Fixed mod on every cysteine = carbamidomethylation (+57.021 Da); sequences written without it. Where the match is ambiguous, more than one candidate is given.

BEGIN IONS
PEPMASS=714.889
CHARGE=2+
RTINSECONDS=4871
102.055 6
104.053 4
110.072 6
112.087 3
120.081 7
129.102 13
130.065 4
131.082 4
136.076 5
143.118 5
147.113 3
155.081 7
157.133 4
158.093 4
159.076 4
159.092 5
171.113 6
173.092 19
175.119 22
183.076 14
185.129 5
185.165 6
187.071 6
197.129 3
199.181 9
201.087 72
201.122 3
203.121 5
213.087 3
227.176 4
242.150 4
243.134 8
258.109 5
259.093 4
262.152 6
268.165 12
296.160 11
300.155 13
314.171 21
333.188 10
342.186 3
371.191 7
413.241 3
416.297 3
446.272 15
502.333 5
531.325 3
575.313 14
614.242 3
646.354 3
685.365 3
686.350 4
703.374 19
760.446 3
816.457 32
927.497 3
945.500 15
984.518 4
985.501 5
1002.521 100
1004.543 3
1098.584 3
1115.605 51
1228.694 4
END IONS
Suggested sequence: no peptide assigned
Precursor neutral mass: 1427.763 Da

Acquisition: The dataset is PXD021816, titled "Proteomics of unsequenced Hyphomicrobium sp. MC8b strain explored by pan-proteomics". Sample source (organism): Hyphomicrobium sp. MC8b. The sample: strain: MC8b; material: cells; medium: mineral minimal medium; time: exponential phase; genome: PRJEB40967. Proteins were digested with trypsin. Source instrument: Q Exactive HF.